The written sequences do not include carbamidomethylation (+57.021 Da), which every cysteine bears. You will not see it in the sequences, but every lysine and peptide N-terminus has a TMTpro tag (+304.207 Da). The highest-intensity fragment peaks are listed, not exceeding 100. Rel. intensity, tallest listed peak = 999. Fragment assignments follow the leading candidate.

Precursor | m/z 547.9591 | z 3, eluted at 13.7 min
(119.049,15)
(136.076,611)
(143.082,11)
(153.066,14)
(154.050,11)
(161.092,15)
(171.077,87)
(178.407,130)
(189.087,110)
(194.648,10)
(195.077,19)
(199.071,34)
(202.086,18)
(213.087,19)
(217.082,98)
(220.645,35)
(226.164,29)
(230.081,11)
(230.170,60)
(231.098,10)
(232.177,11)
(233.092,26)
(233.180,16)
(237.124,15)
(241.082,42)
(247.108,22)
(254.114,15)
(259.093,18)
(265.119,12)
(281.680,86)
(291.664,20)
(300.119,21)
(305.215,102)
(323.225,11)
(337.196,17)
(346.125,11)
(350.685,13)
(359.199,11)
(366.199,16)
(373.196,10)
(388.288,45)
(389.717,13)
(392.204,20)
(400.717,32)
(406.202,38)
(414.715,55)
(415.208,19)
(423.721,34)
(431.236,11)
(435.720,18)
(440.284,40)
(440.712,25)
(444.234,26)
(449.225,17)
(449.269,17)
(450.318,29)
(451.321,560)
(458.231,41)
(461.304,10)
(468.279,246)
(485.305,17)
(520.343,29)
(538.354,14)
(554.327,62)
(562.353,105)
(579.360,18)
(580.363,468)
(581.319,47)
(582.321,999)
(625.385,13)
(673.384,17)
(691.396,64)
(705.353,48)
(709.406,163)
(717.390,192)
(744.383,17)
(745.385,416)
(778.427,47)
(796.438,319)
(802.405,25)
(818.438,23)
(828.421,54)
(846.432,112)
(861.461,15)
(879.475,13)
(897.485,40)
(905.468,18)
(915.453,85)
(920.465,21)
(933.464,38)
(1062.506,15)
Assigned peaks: 451.321 [y1]; 226.164 [y1^2+]; 580.363 [y2]; 709.406 [y3]; 796.438 [y4]; 897.485 [y5]; 392.204 [y7^3+]; 468.279 [b1]; 582.321 [b2]; 745.385 [b3]; 846.432 [b4]; 933.464 [b5]; 1062.506 [b6]; 562.353 [y2-18]; 281.680 [y2-18^2+]; 691.396 [y3-18]; 778.427 [y4-18]; 389.717 [y4-18^2+]; 879.475 [y5-18]; 828.421 [b4-18]; 915.453 [b5-18]; 440.284 [a1]; 554.327 [a2]; 717.390 [a3]; 818.438 [a4]; 905.468 [a5]; 161.092 [TS-28 internal]; 171.077 [TS-18 internal]; 189.087 [TS internal]; 199.071 [SE-18 internal]; 217.082 [SE internal]; 231.098 [EE-28 internal]; 237.124 [YT-28 internal]; 241.082 [EE-18 internal]; 247.108 [YT-18 internal]; 259.093 [EE internal]; 265.119 [YT internal]; 346.125 [SEE internal]; 136.076 [Imm-Y]; 305.215 [tag ion]
Peptide matches:
#1 YNYTSEEK [high]
Mods: only the fixed ones | Matched intensity: 81% | Bonds covered: 7 of 7 | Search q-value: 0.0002 | Neutral mass: 1640.855 Da

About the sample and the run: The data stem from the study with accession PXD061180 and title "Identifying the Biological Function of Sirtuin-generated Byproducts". The sample was obtained from Homo sapiens. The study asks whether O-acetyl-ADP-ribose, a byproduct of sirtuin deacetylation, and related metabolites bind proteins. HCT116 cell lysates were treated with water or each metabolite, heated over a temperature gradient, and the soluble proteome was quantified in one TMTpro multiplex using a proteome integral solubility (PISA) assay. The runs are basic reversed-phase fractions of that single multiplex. Conditions of this sample: strain: HCT116; material: cell lysate; extract: soluble fraction after 48-58 °C heat gradient; multiplexed treatments: water control, O-acetyl-ADP-ribose, ADP-ribose, nicotinamide, NAD, AMP (1 mM each). Protease for the digest: trypsin. The mass spectrometer used was Orbitrap Fusion Lumos, with HCD as the fragmentation method.